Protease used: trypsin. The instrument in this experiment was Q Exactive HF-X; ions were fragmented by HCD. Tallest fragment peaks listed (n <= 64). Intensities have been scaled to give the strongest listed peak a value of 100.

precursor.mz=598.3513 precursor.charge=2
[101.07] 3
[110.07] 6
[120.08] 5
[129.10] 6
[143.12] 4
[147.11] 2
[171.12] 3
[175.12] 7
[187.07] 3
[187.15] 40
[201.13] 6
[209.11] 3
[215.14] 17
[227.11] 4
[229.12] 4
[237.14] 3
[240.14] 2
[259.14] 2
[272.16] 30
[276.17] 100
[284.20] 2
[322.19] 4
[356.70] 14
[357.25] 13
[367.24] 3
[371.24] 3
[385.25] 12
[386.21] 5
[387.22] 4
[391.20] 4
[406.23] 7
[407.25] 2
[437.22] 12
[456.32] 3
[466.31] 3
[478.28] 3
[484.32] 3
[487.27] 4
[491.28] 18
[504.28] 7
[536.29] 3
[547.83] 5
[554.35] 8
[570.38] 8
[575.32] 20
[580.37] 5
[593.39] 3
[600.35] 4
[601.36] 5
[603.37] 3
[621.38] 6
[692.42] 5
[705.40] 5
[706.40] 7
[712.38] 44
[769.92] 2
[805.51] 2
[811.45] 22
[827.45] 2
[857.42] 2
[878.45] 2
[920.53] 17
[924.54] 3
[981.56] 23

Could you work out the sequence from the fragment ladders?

Since the precursor at m/z 598.3513 has charge 2+, its neutral mass is 1194.688 Da.

Take water plus a proton (19.018) as the start and read the y series from the C-terminus:
y1 175.12: +156.10 = R
y2 276.17: +101.05 = T
y3 391.20: +115.03 = D
y4 504.28: +113.08 = L/I
y5 575.32: +71.04 = A
y6 712.38: +137.06 = H
y7 811.45: +99.07 = V
y8 924.54: +113.09 = L/I
y9 981.56: +57.02 = G
Between the last y ion and the whole peptide (MH+): 214.14 = a gap that fits L/I + T (order open)

Beginning at a proton (1.007), read the b ions from the N-terminus:
b2 215.14: +214.13 = a gap that fits L/I + T (order open)
b3 272.16: +57.02 = G
b4 385.25: +113.09 = L/I
b5 484.32: +99.07 = V
b6 621.38: +137.06 = H
b7 692.42: +71.04 = A
b8 805.51: +113.09 = L/I
b9 920.53: +115.02 = D
Last b -> MH+ - H2O (whole peptide): 257.15 = a gap that fits E + K, or R + T (order open)

So far the sequence reads {214.13}GLVHALDTR, with masses in place of the unread parts. L stands for leucine or isoleucine, which have the same mass.

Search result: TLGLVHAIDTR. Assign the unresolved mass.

214.13 Da is TL, whose residues add up to 214.132.
Its calculated mass is 1194.672 Da, and the precursor gives 1194.688.

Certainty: almost certain, 99%
Fragment matches: 276.17 is y2, 712.38 is y6, 187.15 is a2, 272.16 is b3, 981.56 is y9, 811.45 is y7, 575.32 is y5, 491.28 is y9²⁺, 215.14 is b2, 920.53 is b9, 356.70 is y6²⁺, 357.25 is a4, 385.25 is b4, 437.22 is internal-HAID, 406.23 is y7²⁺, 504.28 is y4, 175.12 is y1, 110.07 is Imm-H, 621.38 is b6, 201.13 is internal-ID-CO, 692.42 is b7, 547.83 is y10²⁺, 391.20 is y3, 143.12 is internal-LG-CO, 322.19 is internal-HAI, 229.12 is internal-ID, 171.12 is internal-LG, 456.32 is a5, 367.24 is b4-H2O, 593.39 is a6, 237.14 is internal-VH, 484.32 is b5, 209.11 is internal-HA, 466.31 is b5-H2O, 924.54 is y8, 603.37 is b6-H2O, 407.25 is internal-GLVH, 259.14 is y2-NH3, 284.20 is internal-LGL, 805.51 is b8